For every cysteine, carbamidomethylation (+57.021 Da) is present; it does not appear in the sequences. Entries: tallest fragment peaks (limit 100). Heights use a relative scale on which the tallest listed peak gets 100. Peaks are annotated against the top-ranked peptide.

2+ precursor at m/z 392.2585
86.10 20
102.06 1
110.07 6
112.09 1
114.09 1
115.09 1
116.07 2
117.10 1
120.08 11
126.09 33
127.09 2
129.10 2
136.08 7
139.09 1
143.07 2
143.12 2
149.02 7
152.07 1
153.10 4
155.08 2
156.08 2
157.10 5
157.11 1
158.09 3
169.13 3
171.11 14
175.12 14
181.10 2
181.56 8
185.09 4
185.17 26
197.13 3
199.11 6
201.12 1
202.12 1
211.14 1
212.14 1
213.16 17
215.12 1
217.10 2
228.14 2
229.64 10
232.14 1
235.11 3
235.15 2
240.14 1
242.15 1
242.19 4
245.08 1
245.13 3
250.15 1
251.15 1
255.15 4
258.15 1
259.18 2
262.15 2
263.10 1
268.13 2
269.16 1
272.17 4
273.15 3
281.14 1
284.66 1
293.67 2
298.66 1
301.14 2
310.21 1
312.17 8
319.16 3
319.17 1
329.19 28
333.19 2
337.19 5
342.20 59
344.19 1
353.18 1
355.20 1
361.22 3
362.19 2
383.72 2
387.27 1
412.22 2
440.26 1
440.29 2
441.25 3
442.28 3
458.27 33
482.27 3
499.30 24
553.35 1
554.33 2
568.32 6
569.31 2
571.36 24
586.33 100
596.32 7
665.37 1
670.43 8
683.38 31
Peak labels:
86.10  imm L/I
112.09  imm R-NH3
157.11  y1-H2O
158.09  y1-NH3
175.12  y1
185.17  a2
213.16  b2
229.64  y4++
245.13  y2-NH3
262.15  y2
310.21  VLP internal
344.19  y3-NH3
361.22  y3
440.26  y4-H2O
441.25  y4-NH3
458.27  y4
553.35  y5-H2O
554.33  y5-NH3
571.36  y5
670.43  y6
Potential peptides: {"IVLPVSR": "near certain, 99%"}
Mods: none
Matched intensity: 27%
Bonds covered: 6 of 6
Order not shown by the fragments: none

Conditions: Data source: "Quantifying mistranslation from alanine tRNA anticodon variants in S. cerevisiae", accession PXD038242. The sample was obtained from Saccharomyces cerevisiae. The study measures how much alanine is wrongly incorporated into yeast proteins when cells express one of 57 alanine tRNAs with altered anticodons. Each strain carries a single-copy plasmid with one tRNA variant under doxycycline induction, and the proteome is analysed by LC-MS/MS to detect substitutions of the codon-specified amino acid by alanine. Cleavage enzyme: trypsin. The spectra come from Orbitrap Eclipse, and fragmentation was by HCD.